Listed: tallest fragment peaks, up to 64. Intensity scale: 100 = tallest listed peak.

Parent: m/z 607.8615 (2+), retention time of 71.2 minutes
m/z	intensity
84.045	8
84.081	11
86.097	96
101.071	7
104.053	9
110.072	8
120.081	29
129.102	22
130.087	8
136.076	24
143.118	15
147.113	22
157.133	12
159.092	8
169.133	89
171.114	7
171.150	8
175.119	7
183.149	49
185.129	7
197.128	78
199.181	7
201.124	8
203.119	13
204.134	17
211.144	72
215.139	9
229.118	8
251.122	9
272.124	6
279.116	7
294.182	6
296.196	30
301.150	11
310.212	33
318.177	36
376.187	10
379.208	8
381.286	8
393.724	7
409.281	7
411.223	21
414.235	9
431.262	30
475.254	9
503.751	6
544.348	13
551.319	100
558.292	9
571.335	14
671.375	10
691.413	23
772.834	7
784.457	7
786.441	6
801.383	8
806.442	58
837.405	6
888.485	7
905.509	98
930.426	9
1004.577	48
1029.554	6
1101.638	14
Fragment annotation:
147.113,y(1) +K
204.134,y(2) +G
318.177,y(3) +N
431.262,y(4) +L
544.348,y(5) +I
691.413,y(6) +F
806.442,y(7) +D
905.509,y(8) +V
1004.577,y(9) +V
1101.638,y(10) +P
551.319,y(10)^2
211.144,b(2) +LP
310.212,b(3) +V
409.281,b(4) +V
671.375,b(6) +DF
784.457,b(7) +I
129.102,y(1)-18
130.087,y(1)-17
301.150,y(3)-17
414.235,y(4)-17
888.485,y(8)-17
183.149,a(2)
381.286,a(4)
169.133,int. PV-28
197.128,int. PV
296.196,int. PVV
376.187,int. DFI
411.223,int. PVVD
475.254,int. VDFI
558.292,int. PVVDF
84.081,Imm-K-17
86.097,Imm-L/I
120.081,Imm-F
First choice: LPVVDFILNGK
Estimated probability: 0.99
Chemical formula: C58H95N13O15
Calculated mass: 1213.7071 Da
Mass error: +1.1 ppm
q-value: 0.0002
Source protein: Peptidase A1 domain-containing protein (PSYICH_LOCUS2317, A0A9P0CCU8)
Position in protein: 310-320
Species: Psylliodes chrysocephalus
Measured neutral mass: 1213.708 Da

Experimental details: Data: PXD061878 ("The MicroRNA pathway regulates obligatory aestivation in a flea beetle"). The biological material was derived from Psylliodes chrysocephalus. Sample details: material: whole body, adult females (pool of 4). Protease for the digest: trypsin. The fragmentation method was HCD, and the measurements were made on Q Exactive.